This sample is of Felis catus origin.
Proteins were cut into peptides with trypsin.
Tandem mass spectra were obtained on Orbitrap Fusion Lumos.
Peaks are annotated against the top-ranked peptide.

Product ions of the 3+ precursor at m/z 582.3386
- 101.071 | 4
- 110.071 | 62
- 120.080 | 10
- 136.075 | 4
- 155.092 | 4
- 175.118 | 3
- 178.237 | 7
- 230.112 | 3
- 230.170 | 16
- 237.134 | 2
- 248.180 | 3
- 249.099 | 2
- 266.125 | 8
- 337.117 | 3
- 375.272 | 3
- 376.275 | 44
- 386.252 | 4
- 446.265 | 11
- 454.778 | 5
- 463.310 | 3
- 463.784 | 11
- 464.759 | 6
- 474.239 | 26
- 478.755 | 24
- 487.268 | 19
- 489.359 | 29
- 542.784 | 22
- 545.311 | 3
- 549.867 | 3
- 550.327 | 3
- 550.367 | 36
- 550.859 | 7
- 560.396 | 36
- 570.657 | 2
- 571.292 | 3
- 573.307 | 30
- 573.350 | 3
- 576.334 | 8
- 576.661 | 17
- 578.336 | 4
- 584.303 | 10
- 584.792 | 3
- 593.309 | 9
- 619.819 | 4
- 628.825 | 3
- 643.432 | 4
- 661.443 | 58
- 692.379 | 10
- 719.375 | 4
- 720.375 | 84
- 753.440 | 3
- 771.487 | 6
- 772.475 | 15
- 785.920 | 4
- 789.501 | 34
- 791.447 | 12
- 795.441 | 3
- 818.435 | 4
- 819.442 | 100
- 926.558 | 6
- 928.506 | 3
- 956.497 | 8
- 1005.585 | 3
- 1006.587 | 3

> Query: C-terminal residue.
Lysine (K)

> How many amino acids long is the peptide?
The peptide has 11 residues.

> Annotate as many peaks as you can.
819.442 b5, 720.375 b4, 110.071 Imm-H, 661.443 y4, 376.275 y1, 560.396 y3, 789.501 y5, 573.307 b3, 489.359 y2, 474.239 b2, 478.755 b6++, 542.784 b7++, 576.661 prec-NH3+++, 230.170 whole tag, 772.475 y5-NH3, 791.447 a5, 463.784 y6++, 120.080 Imm-F, 692.379 a4, 584.303 b8-H2O++, 593.309 b8++, 956.497 b6, 266.125 HQ internal, 576.334 prec-H2O+++, 771.487 y5-H2O, 926.558 y6, 454.778 y6-H2O++, 643.432 y4-H2O, 386.252 y5-H2O++, 101.071 Imm-Q, 619.819 b9-H2O++, 578.336 y8-NH3++, 628.825 b9++, 928.506 a6, 545.311 a3, 584.792 b8-NH3++, 230.112 QT internal, 237.134 VH internal

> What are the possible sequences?
[+229.1629]-EDVFVHQTAIK[+229.1629], probability 0.99

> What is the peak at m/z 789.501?
What appears at m/z 789.501 is y5, namely the last 5 residues (QTAIK), charge 1+.

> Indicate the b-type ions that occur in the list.
b2, b3, b4, b5, b6, b7, b8 and b9.